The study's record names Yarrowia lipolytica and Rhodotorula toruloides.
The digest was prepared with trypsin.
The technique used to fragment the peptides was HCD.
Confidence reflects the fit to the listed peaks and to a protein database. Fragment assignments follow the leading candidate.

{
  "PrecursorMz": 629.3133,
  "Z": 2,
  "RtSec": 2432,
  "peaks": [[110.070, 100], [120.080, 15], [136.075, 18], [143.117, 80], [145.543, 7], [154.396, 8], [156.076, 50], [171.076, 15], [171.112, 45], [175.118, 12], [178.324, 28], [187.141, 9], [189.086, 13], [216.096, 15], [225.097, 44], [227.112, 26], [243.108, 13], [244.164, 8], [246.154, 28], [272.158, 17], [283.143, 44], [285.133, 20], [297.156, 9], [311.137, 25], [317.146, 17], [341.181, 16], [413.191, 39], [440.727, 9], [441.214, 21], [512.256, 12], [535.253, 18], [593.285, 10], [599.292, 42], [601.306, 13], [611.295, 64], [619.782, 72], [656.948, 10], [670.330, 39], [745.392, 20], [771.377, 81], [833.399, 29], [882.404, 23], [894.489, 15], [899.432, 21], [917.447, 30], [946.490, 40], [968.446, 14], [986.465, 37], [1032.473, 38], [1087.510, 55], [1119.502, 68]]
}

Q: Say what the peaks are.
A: 110.07: Imm-H, 771.38: y7, 143.12: a2, 1087.51: y10, 156.08: y1, 171.11: b2, 599.29: y5, 670.33: y6, 413.19: y3, 986.47: y9, 227.11: y2, 882.40: y8-NH3, 441.21: y8-H2O^2, 899.43: y8, 535.25: y10-H2O^2, 272.16: b3, 317.15: int TSQ, 341.18: b4-H2O, 171.08: int TS-H2O, 216.10: int SQ, 968.45: y9-H2O, 189.09: int TS, 512.26: y4, 244.16: a3

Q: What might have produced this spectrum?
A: AVTSQTASVWAH
Match probability: 99%
Not ruled out: n/a

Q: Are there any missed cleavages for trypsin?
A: None.

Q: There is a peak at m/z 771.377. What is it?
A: The peak at m/z 771.377 belongs to y7, i.e. the last 7 residues (TASVWAH), charge 1+.

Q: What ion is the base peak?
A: Peak m/z 110.070 -> Imm-H: the immonium ion of histidine.